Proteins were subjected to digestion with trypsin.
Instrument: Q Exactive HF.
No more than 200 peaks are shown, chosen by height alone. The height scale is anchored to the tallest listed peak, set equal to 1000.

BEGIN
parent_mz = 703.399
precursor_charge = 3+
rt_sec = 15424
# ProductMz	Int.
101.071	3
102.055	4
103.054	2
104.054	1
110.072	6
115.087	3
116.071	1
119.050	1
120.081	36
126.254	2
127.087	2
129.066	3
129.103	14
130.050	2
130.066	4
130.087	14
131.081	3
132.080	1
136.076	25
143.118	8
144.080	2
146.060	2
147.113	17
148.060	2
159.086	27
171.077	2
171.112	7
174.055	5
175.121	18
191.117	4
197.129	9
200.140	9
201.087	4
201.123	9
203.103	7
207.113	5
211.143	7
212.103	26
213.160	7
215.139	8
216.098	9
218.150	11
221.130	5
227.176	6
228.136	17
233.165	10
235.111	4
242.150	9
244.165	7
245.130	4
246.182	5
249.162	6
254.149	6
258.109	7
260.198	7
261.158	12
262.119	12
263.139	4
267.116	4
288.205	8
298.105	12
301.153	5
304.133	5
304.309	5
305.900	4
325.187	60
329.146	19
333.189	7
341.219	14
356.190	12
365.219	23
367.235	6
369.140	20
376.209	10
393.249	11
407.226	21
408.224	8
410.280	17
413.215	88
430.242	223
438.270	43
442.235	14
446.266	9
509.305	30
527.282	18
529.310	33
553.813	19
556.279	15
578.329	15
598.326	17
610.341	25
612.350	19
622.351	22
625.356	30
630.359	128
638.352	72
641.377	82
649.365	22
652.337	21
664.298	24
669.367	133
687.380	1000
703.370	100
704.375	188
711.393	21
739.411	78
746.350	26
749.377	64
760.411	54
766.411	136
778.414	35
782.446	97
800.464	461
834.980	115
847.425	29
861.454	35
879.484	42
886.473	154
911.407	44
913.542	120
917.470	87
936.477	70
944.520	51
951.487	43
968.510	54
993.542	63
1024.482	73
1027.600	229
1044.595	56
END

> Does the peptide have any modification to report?
No.

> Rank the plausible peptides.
{"TTPNLLAEQINLLGTVPGTR": 0.99}

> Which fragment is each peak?
101.071 is Q immonium, 102.055 is E immonium, 143.118 is int LG-CO, 171.112 is int LG, 175.121 is y1, 197.129 is int VP, 200.140 is int NL-CO, 201.087 is int AE, 201.123 is int TV, 203.103 is b2, 207.113 is y4-NH3++, 212.103 is int PN, 227.176 is int LL, 228.136 is int NL, 242.150 is int QI, 254.149 is int VPG, 258.109 is int EQ, 325.187 is int PNL, 329.146 is int AEQ, 333.189 is y3, 341.219 is int NLL, 413.215 is y4-NH3, 430.242 is y4, 438.270 is int PNLL, 527.282 is b5, 529.310 is y5, 612.350 is y6-H2O, 622.351 is b6-H2O, 630.359 is y6, 638.352 is int PNLLAE, 669.367 is y7-H2O, 687.380 is y7, 782.446 is y8-H2O, 800.464 is y8, 913.542 is y9, 951.487 is b9-NH3, 968.510 is b9, 1027.600 is y10

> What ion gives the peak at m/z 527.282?
Ion: b5. m/z: 527.282. Corresponds to the first 5 residues (TTPNL), charge 1+.

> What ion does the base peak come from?
The signal at m/z 687.380 is annotated y7: the last 7 residues (GTVPGTR), charge 1+.

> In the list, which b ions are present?
b2, b5 and b9.